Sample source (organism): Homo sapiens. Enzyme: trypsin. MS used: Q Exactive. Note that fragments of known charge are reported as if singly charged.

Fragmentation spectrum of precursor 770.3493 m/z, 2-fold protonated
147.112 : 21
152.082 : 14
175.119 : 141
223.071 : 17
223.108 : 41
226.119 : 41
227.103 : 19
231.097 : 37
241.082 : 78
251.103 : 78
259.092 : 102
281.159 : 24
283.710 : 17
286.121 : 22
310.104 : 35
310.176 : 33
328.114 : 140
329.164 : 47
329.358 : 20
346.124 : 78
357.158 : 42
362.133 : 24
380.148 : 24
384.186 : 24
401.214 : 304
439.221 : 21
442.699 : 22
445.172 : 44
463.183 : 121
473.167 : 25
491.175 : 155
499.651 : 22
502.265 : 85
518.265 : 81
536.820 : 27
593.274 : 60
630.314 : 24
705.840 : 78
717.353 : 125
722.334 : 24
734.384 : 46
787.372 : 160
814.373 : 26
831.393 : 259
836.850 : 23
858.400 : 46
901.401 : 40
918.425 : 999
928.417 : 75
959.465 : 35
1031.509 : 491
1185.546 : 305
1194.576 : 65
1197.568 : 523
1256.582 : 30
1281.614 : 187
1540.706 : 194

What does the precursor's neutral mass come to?
It comes to 1538.684 Da, via (m/z − 1.00728) × 2.

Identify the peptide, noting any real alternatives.
* EESYLSNSQTPER | firm

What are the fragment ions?
175.119	y1
223.108	int. SY-CO
227.103	int. PE
231.097	a2
241.082	b2-H2O
251.103	int. SY
259.092	b2
328.114	b3-H2O
346.124	b3
362.133	int. ESY-H2O
380.148	int. ESY
384.186	y3-NH3
401.214	y3
491.175	b4-H2O
502.265	y4
630.314	y5
717.353	y6
814.373	y7-NH3
831.393	y7
901.401	y8-NH3
918.425	y8
1031.509	y9
1194.576	y10
1281.614	y11

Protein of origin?
HAUS augmin-like complex subunit 6 (HAUS6, Q7Z4H7), residues 849 to 861.

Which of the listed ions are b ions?
b2 and b3.

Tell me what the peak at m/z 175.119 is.
The peak at m/z 175.119 comes from y1, that is, the last residue (R), charge 1+.